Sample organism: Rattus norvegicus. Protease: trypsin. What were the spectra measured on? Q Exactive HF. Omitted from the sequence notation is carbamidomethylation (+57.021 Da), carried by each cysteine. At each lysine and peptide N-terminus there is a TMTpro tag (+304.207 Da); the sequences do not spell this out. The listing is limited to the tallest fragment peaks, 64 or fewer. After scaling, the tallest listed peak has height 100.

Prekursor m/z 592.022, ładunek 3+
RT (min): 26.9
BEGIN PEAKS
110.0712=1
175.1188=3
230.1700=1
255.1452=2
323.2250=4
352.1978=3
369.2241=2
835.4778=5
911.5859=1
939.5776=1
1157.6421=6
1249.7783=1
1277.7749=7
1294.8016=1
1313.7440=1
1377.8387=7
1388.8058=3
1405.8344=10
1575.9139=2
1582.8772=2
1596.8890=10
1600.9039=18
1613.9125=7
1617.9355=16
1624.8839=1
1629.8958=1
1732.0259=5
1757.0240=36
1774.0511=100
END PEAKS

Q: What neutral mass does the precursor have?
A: That works out to 1773.044 Da: (m/z − 1.00728) × 3.

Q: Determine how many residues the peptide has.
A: A total of 12 residues.

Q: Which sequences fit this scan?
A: RRPPQPIQQPPR (99%)

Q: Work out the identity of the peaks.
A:
mz,ion
175.1188,y1
255.1452,y2-NH3
352.1978,y3-NH3
369.2241,y3
835.4778,y7
911.5859,a5
939.5776,b5
1157.6421,y10
1249.7783,a8
1277.7749,b8
1313.7440,y11
1377.8387,a9
1388.8058,b9-NH3
1405.8344,b9
1774.0511,prec

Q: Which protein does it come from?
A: Disintegrin and metalloproteinase domain-containing protein 10 (Adam10, Q10743), residues 724 to 735.

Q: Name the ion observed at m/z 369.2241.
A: At m/z 369.2241: y3, corresponding to the last 3 residues (PPR), charge 1+.

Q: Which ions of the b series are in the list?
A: b5, b8 and b9.